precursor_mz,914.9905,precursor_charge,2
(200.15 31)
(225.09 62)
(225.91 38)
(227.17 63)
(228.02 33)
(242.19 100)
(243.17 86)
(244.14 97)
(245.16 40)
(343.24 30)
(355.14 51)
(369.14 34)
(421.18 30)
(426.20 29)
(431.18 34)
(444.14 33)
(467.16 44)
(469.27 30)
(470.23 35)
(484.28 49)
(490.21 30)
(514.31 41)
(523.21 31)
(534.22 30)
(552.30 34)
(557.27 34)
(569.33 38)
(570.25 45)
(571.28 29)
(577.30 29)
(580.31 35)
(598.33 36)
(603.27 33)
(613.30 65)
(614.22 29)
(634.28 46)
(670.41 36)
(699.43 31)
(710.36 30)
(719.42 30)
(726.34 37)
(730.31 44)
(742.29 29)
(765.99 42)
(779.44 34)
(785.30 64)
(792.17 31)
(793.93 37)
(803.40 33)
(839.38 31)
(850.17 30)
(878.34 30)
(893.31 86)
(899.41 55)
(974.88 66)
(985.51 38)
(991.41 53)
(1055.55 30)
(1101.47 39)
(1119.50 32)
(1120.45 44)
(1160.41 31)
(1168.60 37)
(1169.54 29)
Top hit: LQLELLEEQVGSM[+15.9949]VPK - almost certain, 99%
Formula: C80H137N19O27S | Share of listed intensity explained: 25% | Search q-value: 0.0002 | Protein match: CopG-like DNA-binding (Tery_4108, Q10XA8) | Protein positions: 192-207 | Organism: Trichodesmium erythraeum | Observed mass: 1827.966 Da | Stretches of unproven order: L1-Q2, Q9-V10, P15-K16
Fragment matches:
(200.15 31) unassigned
(225.09 62) b2-NH3
(225.91 38) unassigned
(227.17 63) unassigned
(228.02 33) unassigned
(242.19 100) b2
(243.17 86) unassigned
(244.14 97) y2
(245.16 40) unassigned
(343.24 30) y3
(355.14 51) b3
(369.14 34) unassigned
(421.18 30) unassigned
(426.20 29) unassigned
(431.18 34) y8^2
(444.14 33) unassigned
(467.16 44) unassigned
(469.27 30) unassigned
(470.23 35) unassigned
(484.28 49) b4
(490.21 30) y4
(514.31 41) unassigned
(523.21 31) unassigned
(534.22 30) unassigned
(552.30 34) unassigned
(557.27 34) unassigned
(569.33 38) unassigned
(570.25 45) unassigned
(571.28 29) unassigned
(577.30 29) y5
(580.31 35) b5-NH3
(598.33 36) unassigned
(603.27 33) unassigned
(613.30 65) unassigned
(614.22 29) unassigned
(634.28 46) y6
(670.41 36) unassigned
(699.43 31) unassigned
(710.36 30) b6
(719.42 30) unassigned
(726.34 37) unassigned
(730.31 44) unassigned
(742.29 29) unassigned
(765.99 42) unassigned
(779.44 34) unassigned
(785.30 64) unassigned
(792.17 31) unassigned
(793.93 37) unassigned
(803.40 33) unassigned
(839.38 31) b7
(850.17 30) unassigned
(878.34 30) unassigned
(893.31 86) unassigned
(899.41 55) unassigned
(974.88 66) unassigned
(985.51 38) unassigned
(991.41 53) unassigned
(1055.55 30) unassigned
(1101.47 39) unassigned
(1119.50 32) y10
(1120.45 44) unassigned
(1160.41 31) unassigned
(1168.60 37) unassigned
(1169.54 29) unassigned

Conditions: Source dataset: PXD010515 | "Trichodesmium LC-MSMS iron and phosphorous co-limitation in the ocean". Derived from Trichodesmium erythraeum IMS101. Recorded for this sample: strain: IMS101. Digestion of the proteins employed trypsin. What were the spectra measured on? Orbitrap Fusion. The fragment scans are low resolution (about ±0.5 m/z).